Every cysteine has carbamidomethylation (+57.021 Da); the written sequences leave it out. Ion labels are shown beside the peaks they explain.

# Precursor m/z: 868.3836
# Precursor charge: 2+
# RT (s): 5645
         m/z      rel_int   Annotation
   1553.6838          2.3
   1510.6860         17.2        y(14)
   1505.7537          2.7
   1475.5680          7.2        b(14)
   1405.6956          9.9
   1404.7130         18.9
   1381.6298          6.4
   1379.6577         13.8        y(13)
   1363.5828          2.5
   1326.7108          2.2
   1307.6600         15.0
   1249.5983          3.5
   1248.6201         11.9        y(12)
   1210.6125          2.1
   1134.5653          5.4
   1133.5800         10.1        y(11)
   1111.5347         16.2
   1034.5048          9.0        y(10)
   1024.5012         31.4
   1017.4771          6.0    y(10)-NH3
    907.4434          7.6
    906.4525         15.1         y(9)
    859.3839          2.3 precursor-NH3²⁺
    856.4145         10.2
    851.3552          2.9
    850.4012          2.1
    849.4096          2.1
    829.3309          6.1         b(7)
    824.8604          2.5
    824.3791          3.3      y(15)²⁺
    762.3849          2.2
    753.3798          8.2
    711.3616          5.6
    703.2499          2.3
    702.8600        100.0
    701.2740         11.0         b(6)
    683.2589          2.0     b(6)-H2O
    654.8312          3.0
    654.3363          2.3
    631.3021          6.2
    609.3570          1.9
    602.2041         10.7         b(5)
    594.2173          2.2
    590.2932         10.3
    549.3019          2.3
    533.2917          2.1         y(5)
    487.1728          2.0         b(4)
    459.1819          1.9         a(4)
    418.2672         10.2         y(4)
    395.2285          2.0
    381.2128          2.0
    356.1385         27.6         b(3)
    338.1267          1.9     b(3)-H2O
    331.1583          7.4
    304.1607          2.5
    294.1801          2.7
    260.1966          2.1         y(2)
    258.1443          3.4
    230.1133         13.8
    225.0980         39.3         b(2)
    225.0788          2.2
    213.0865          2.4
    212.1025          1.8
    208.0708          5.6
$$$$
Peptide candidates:
  SHMMDVQGSTQDSAIK selected as M+1, 0.90
Modified residues: none
Elemental formula: C69H115N21O27S2
Monoisotopic mass: 1733.7713 Da
Matched intensity: 39%
Bond coverage: 10 of 15
From protein: Protein disulfide-isomerase A4 (PDIA4, P13667)
Residues: 371-386
Taxon: Homo sapiens
Order taken from the database: G8-Q11, S13-A14, I15-K16

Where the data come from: The sample material stems from Homo sapiens. The sample: material: cell lysate tryptic digest; method: 1D RP UHPLC-MS/MS, 480 min gradient. The enzyme used for digestion was trypsin. The technique used to fragment the peptides was HCD.